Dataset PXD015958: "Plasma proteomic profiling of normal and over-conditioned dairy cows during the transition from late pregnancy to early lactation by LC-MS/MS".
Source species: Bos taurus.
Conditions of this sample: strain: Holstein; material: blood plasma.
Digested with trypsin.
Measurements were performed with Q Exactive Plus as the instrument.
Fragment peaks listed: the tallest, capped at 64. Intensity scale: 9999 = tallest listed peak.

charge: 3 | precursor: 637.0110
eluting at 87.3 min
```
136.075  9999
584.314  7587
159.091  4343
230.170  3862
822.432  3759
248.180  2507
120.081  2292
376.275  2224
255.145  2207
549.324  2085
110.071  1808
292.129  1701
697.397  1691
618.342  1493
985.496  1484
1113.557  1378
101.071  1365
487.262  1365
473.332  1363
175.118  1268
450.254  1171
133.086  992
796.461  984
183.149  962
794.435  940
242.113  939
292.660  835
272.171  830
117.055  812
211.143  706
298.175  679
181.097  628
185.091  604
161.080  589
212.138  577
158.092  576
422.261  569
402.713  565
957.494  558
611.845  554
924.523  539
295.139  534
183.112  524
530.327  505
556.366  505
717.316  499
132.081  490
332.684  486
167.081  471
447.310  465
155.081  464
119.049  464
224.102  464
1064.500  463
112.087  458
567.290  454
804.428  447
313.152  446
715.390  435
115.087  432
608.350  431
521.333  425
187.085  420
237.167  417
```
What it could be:
1. (tmt)-GYVSWYQVIPGSAPR: 0.99
Elemental formula: C87[13C]4H134N21[15N]O23
Backbone bonds with an ion: 10 of 14
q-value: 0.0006
Species: Bos taurus
Neutral mass: 1908.011 Da
Cleavage: one end was not made by the enzyme
Matched peaks:
mz,ion
175.118,y1
272.171,y2
487.262,y5
584.314,y6
292.660,y6^2+
697.397,y7
796.461,y8
924.523,y9
450.254,b2
549.324,b3
822.432,b5
985.496,b6
1113.557,b7
158.092,y1-17
255.145,y2-17
567.290,y6-17
618.342,b4-18
804.428,b5-18
422.261,a2
521.333,a3
794.435,a5
957.494,a6
155.081,int PG
183.149,int IP-28
211.143,int IP
224.102,int PGS-18
242.113,int PGS
292.129,int YQ
313.152,int PGSA
101.071,imm(Q)
112.087,imm(R-17)
136.075,imm(Y)
159.091,imm(W)
230.170,whole tag